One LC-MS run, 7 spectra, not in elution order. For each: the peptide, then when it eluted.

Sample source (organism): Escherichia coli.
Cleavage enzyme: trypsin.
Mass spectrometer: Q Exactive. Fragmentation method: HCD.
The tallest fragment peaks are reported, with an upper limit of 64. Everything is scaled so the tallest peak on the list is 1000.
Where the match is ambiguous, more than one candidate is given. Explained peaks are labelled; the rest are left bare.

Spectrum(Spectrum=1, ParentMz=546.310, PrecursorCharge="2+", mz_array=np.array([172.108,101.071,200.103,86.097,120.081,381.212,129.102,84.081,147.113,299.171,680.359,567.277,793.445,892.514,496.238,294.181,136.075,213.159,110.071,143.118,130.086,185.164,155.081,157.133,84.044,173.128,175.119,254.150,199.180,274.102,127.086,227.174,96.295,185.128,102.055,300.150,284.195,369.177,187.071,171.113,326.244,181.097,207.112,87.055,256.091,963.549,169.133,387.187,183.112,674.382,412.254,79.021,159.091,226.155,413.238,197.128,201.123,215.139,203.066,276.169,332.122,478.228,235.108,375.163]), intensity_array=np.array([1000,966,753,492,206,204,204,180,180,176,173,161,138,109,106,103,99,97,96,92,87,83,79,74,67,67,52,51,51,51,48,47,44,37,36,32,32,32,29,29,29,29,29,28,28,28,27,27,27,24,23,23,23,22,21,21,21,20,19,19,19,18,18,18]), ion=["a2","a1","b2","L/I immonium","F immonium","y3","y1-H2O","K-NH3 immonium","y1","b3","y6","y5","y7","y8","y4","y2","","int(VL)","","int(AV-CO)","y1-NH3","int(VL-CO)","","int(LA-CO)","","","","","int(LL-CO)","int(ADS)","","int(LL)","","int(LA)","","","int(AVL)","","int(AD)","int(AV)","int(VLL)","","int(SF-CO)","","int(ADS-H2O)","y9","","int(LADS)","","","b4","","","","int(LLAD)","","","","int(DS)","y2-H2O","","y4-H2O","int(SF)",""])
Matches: {"(+57.02)-AAVLLADSFK": "85%"}
Elution time: 50.2 minutes

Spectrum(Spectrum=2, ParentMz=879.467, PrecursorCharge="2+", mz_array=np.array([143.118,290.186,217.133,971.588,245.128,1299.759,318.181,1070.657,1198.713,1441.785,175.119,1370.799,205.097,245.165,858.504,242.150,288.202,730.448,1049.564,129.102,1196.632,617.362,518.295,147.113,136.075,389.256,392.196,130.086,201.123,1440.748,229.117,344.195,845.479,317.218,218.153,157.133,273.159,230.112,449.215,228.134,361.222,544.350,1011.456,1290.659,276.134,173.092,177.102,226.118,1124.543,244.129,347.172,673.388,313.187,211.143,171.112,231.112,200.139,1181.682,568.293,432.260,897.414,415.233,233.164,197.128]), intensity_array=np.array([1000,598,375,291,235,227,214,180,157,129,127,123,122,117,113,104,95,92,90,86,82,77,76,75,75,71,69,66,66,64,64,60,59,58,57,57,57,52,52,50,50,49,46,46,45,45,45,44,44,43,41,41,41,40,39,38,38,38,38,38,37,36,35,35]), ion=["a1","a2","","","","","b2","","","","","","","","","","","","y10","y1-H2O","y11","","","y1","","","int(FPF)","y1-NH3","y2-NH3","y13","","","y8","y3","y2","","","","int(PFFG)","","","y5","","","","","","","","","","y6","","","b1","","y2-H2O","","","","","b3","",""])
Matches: {"(+57.02)-LFPFFGFTAENIVAK": "90%"}
Elution time: 80.5 minutes

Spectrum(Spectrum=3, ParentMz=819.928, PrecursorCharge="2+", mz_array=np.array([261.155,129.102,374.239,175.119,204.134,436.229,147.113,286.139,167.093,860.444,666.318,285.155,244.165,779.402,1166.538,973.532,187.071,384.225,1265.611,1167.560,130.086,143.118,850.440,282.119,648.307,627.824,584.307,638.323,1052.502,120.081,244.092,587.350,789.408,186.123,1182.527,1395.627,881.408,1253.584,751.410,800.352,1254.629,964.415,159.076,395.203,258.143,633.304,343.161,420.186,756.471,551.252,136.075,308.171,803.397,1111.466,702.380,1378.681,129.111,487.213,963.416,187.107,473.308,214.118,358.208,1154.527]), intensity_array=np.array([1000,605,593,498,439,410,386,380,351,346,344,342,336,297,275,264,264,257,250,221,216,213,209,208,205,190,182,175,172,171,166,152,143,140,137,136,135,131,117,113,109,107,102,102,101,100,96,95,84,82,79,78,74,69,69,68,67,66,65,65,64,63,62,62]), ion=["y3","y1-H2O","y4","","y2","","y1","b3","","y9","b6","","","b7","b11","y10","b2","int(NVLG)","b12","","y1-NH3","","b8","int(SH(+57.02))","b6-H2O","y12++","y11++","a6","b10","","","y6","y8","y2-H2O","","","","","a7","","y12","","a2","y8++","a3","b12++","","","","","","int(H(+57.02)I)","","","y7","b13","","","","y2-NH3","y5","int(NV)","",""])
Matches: {"GEVVSH(+57.02)IASDNVLGGK": "90%"}
Elution time: 35.2 minutes

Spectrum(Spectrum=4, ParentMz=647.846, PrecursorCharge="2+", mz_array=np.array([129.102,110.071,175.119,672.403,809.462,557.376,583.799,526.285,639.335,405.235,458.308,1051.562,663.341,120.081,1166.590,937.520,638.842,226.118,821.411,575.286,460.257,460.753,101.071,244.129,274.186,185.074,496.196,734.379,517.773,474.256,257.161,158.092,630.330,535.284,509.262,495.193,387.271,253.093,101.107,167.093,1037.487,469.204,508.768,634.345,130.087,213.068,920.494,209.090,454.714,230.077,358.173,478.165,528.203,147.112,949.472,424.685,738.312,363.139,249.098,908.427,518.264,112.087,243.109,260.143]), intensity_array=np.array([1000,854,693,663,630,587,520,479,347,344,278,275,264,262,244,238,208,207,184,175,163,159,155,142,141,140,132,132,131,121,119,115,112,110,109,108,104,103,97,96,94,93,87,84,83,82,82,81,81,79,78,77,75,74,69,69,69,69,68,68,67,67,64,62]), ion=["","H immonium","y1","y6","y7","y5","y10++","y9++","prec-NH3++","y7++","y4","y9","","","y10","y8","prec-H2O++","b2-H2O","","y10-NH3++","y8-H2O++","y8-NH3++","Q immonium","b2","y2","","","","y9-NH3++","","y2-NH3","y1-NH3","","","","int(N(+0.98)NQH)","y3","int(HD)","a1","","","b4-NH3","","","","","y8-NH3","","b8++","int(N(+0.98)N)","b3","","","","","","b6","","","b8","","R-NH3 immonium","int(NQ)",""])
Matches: {"KN(+0.98)NQHDVAIVR": "99%"}
Elution time: 18.9 minutes

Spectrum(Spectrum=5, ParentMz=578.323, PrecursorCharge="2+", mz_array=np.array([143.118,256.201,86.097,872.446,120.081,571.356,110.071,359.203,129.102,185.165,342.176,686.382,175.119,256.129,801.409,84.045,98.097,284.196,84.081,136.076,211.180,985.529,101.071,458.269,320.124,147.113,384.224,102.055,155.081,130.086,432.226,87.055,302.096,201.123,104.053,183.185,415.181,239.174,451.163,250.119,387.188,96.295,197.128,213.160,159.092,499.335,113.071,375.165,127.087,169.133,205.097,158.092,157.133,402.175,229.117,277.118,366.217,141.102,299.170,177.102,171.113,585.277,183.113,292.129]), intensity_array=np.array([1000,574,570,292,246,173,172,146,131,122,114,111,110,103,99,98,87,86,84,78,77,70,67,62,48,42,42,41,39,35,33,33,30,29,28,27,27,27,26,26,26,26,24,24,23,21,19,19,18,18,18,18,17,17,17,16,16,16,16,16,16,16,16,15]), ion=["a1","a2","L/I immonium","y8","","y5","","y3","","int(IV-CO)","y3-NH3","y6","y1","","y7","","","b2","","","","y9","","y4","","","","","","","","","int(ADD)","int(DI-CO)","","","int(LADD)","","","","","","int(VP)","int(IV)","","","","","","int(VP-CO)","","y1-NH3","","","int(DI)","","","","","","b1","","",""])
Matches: {"(+57.02)-LLADDIVPSR": "90%"}
Elution time: 51.0 minutes

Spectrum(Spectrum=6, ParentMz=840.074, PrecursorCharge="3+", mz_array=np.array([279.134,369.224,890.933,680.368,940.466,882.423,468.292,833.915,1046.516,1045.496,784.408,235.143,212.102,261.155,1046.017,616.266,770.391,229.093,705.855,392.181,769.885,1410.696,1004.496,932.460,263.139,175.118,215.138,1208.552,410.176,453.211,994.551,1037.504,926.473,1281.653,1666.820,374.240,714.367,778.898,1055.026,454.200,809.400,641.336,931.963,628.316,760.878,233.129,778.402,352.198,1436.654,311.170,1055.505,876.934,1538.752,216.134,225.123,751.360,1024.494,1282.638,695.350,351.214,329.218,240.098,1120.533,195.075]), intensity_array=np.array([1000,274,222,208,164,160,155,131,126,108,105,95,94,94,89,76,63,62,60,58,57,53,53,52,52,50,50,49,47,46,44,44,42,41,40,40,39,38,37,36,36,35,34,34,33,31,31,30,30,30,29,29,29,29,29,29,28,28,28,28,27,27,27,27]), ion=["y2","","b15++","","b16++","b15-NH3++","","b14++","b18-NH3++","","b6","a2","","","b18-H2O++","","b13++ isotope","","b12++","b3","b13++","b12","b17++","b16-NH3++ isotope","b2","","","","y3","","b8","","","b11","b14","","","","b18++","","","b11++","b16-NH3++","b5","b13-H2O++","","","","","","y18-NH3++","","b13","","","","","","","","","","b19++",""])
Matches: {"YVEVHRPLSAEEQQNVQTMPY": "99%"}
Elution time: 44.1 minutes

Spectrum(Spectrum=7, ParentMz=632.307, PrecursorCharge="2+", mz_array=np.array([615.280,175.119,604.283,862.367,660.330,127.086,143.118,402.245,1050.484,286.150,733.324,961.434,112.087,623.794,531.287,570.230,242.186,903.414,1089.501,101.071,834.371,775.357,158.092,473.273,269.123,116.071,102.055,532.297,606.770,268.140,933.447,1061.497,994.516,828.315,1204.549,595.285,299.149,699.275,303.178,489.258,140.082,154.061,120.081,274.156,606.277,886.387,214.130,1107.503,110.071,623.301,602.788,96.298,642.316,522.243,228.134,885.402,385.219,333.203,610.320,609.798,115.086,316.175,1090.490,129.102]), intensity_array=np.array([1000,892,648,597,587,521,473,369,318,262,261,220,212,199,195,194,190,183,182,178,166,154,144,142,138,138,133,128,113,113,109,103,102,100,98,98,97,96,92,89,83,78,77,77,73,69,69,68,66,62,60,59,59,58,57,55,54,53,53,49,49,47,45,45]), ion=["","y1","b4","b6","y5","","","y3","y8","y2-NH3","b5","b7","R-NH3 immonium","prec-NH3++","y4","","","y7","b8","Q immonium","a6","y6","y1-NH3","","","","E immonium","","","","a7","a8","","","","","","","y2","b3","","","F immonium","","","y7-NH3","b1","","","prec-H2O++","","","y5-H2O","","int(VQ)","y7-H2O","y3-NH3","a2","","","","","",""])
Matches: {"(+57.02)-RFQDEEVQR": "85%"}
Elution time: 18.7 minutes